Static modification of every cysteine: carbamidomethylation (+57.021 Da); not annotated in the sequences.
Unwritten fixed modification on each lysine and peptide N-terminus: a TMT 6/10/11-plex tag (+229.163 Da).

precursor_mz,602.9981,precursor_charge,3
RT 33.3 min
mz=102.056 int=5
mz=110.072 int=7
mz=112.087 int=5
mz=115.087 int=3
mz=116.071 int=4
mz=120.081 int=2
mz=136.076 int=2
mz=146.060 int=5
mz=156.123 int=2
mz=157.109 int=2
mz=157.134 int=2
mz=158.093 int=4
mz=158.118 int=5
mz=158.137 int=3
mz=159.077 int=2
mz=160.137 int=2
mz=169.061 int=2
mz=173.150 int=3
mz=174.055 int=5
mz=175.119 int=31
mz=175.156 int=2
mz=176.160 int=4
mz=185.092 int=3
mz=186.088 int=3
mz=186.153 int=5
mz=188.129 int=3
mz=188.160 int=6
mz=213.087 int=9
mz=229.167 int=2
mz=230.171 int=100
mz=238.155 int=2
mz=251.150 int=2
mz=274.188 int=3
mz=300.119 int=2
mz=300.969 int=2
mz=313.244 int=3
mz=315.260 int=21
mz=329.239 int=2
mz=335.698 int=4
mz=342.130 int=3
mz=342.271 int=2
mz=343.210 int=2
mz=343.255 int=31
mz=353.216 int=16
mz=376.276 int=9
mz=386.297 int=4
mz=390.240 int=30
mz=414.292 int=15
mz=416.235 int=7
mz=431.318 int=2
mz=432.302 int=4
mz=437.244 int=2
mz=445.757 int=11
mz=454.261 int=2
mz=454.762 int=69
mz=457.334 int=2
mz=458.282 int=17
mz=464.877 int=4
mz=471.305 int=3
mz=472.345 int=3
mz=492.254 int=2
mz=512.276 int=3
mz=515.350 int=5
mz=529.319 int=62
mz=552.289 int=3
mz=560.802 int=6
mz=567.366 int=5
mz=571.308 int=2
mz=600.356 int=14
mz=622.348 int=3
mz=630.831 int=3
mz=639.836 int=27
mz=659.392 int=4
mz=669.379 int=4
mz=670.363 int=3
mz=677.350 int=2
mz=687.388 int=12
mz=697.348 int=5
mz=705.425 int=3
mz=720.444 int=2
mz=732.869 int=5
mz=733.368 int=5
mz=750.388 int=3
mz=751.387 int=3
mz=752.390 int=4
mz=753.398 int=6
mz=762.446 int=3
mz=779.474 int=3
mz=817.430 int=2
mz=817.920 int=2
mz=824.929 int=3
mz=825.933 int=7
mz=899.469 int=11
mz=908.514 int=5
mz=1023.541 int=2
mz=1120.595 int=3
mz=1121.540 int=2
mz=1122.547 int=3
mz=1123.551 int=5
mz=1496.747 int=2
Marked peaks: 175.119 y1, 779.474 y4, 390.240 y4^2, 908.514 y5, 454.762 y5^2, 1023.541 y6, 512.276 y6^2, 1120.595 y7, 560.802 y7^2, 639.836 y9^2, 697.348 y10^2, 732.869 y11^2, 343.255 b1, 414.292 b2, 529.319 b3, 600.356 b4, 687.388 b5, 899.469 b7, 157.109 y1-18, 158.093 y1-17, 515.350 y2-17, 705.425 y3-17, 353.216 y3-17^2, 762.446 y4-17, 445.757 y5-18^2, 552.289 y7-17^2, 630.831 y9-18^2, 669.379 b5-18, 315.260 a1, 386.297 a2, 659.392 a5, 159.077 internal AS, 185.092 internal SP, 213.087 internal PD, 300.119 internal SPD, 342.130 internal PDE, 102.056 imm. E, 112.087 imm. R-17, 230.171 cleaved tag, 733.368 y11^2+i
Possible identities:
1. IADASPDEGW(+3.99)KR (90%)
PTMs: oxidation to kynurenine on W10; Error: +2.6 ppm; Share of listed intensity explained: 72%; Protein match: Titin (Ttn, A2ASS6); Location: 20328-20339

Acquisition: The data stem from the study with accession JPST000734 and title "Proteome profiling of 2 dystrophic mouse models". Source species: Mus musculus. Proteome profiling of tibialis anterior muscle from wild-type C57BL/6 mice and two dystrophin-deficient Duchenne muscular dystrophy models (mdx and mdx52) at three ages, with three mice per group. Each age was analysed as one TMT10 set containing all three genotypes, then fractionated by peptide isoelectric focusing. Sample details: strain: C57BL/6 background; material: tibialis anterior muscle; health: mixed: healthy and Duchenne muscular dystrophy models; time: 16 weeks of age; multiplexed genotypes: wild type, mdx, mdx52 (3 mice each); fraction: IEF fraction 41. The proteins were cleaved with trypsin. MS instrument: Q Exactive | fragmentation: HCD.